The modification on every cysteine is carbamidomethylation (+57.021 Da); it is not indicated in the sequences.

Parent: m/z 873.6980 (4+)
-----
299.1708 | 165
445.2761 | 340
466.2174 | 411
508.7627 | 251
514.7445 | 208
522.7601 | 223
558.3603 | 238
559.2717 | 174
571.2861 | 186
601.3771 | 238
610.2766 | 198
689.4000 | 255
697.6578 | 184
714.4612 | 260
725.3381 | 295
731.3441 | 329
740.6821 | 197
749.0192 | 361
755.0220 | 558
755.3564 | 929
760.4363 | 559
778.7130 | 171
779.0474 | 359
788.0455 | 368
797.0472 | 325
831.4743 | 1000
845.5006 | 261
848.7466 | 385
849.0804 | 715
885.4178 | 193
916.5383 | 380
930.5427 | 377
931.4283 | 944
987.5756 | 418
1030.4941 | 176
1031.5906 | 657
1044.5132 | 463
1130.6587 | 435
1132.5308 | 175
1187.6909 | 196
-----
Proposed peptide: RLKEECDIPIFHDDQHGTAVVTVAAMINALK
Reliability: 90%
Molecular formula: C152H247N43O47S2 | Monoisotopic mass: 3490.7701 Da | Error: -2.1 ppm | Matched intensity: 59% | Backbone bonds with an ion: 14 of 30 | Protein: Malic protein NAD-binding protein (Cthe_0344, A3DCA3) | Taxon: Acetivibrio thermocellus | Precursor neutral mass: 3490.763 Da | Order not shown by the fragments: R1-D7, I10-G17, N28-K31
Assignments:
| m/z | ion |
|---|---|
| 299.1708 | int. INA |
| 445.2761 | y4 |
| 466.2174 | b7^2 |
| 522.7601 | b8^2 |
| 558.3603 | y5 |
| 571.2861 | b9^2 |
| 689.4000 | y6 |
| 697.6578 | b17^3 |
| 731.3441 | b18^3 |
| 755.0220 | b19^3 |
| 755.3564 | b19^3 M+1 |
| 760.4363 | y7 |
| 788.0455 | b20^3 |
| 831.4743 | y8 |
| 930.5427 | y9 |
| 931.4283 | b7 |
| 1031.5906 | y10 |
| 1044.5132 | b8 |
| 1130.6587 | y11 |

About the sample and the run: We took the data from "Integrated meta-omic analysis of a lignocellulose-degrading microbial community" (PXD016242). Conditions of this sample: organism: SEM1b microbial consortium (Ruminiclostridium thermocellum, Coprothermobacter proteolyticus, Methanothermobacter thermautotrophicus and others); material: cells from culture; medium: spruce cellulose medium; time: 13 h. Digestion protease: trypsin. MS2 spectra: HCD, acquired on Q Exactive.